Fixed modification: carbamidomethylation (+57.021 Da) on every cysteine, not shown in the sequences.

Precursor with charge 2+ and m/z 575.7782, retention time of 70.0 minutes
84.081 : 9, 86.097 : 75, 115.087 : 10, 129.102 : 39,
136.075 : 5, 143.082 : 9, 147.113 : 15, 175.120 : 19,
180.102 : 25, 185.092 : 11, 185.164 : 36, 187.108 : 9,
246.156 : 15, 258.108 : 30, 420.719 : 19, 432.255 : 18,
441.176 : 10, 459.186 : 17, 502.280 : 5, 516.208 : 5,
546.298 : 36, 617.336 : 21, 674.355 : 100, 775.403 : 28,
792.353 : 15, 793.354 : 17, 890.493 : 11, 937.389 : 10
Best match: (pyro)-QYTTGANSVAR
Chance of being right: 0.99
Runners-up: -
Chemical formula: C48H75N15O18; Calculated mass: 1149.5415 Da; Intensity explained: 44%; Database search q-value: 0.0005; Measured neutral mass: 1149.542 Da
Identified fragments: 136.075 = immonium Y; 175.120 = y1; 187.108 = internal-SV; 246.156 = y2; 432.255 = y4; 459.186 = b4-H2O; 516.208 = b5-H2O; 546.298 = y5; 617.336 = y6; 674.355 = y7; 775.403 = y8

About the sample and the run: Source organism: Pseudomonas putida KT2440. Sample details: strain: PaW85 (KT2440 isogenic); material: whole cells; genotype: rluA deletion; medium: M9 glucose + casamino acids; time: mid-log phase. The proteins underwent trypsin digestion. Instrument = LTQ Orbitrap XL.